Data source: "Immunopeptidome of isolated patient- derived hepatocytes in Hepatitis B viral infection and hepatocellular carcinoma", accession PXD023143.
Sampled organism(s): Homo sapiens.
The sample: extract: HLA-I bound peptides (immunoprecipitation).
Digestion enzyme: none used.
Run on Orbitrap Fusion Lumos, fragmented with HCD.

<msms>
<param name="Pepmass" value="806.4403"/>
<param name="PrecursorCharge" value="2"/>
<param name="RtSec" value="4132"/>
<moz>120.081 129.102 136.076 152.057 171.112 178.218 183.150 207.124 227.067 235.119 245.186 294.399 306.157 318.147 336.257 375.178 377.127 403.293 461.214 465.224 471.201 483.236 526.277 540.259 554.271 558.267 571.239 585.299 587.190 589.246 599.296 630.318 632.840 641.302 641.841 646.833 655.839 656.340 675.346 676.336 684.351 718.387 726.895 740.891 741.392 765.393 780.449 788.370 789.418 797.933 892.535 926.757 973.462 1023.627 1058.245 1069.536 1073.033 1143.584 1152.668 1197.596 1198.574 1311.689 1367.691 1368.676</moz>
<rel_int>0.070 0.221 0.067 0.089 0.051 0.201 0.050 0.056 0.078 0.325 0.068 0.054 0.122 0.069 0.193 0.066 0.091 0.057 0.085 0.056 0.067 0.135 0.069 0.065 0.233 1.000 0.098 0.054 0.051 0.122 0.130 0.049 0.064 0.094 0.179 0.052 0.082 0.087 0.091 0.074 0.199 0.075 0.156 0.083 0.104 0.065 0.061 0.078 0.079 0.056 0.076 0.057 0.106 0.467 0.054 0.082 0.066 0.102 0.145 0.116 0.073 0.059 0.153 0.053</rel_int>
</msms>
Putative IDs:
  [Acetyl]-SDSKEPRVQQLGLL (confidence 0.99)
Modifications: acetylation on the N-terminus; Molecular formula: C69H118N20O24; Calculated mass: 1610.8628 Da; Share of listed intensity explained: 30%; Taxon: Homo sapiens; Order not shown by the fragments: S1-K4, P6-Q9
Annotated peaks: 245.186 (y2); 1023.627 (y9); 1152.668 (y10); 589.246 (b5); 1069.536 (b9); 1197.596 (b10); 599.296 (b10++); 655.839 (b11++); 1367.691 (b12); 684.351 (b12++); 740.891 (b13++); 227.067 (b2-H2O); 571.239 (b5-H2O); 646.833 (b11-H2O++); 675.346 (b12-H2O++); 797.933 (p-NH3++); 656.340 (b11++ 13C); 741.392 (b13++ 13C)